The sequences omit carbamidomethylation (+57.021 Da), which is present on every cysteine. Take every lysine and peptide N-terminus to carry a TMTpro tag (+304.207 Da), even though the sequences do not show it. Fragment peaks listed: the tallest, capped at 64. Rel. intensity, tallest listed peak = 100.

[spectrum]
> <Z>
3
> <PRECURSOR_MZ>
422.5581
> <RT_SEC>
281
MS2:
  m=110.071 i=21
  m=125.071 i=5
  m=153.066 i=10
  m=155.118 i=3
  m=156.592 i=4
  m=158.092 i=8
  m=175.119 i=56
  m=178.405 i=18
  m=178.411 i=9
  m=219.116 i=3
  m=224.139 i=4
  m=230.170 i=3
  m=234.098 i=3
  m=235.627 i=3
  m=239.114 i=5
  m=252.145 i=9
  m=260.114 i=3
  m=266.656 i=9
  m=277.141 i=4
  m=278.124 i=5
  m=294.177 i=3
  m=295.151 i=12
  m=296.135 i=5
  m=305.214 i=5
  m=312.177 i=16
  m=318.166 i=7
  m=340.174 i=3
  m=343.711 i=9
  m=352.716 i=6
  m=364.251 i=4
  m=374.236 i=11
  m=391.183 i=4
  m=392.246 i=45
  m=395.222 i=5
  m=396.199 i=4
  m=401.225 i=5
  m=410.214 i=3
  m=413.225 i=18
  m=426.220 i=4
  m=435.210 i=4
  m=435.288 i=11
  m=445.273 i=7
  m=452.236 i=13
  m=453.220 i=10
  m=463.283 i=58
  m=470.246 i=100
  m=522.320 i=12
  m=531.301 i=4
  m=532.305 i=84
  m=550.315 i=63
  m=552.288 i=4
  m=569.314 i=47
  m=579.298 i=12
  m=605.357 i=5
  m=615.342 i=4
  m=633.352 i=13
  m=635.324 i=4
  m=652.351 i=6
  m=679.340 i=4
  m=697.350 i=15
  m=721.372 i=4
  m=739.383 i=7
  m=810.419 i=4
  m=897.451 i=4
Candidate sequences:
1) SASM(+15.99)VGTHR: 99%
Modifications: oxidation on M4
Formula: C45[13C]7H89N15[15N]2O17S
Theoretical neutral mass: 1264.6519 Da
Explained intensity: 79%
Bond coverage: 8 of 8
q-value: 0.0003
Source protein: Transcription factor 12 (TCF12, Q99081)
Protein's organism: Homo sapiens
Observed mass: 1264.652 Da
Order taken from the database: none
Ions assigned:
110.07 Imm-H
156.59 y2++
158.09 y1-NH3+
175.12 y1+
235.63 y4++
239.11 internal TH
278.12 internal GTH-H2O
295.15 y2-NH3+
296.14 internal GTH
305.21 whole tag
312.18 y2+
364.25 a1+
392.25 b1+
396.20 y3-NH3+
401.23 parent-CH4SO+++
413.23 y3+
435.29 a2+
445.27 b2-H2O+
452.24 y4-H2O+
453.22 y4-NH3+
463.28 b2+
470.25 y4+
522.32 a3+
532.31 b3-H2O+
550.32 b3+
552.29 y5-NH3+
569.31 y5+
633.35 b4-CH4SO+
652.35 y6-CH4SO+
679.34 b4-H2O+
697.35 b4+
739.38 y7-CH4SO+
810.42 y8-CH4SO+

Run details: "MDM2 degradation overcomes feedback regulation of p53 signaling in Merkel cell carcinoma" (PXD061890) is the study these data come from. Species of origin: Homo sapiens. Peptides were generated by digestion with trypsin. Instrument: Orbitrap Fusion Lumos (fragmentation by HCD).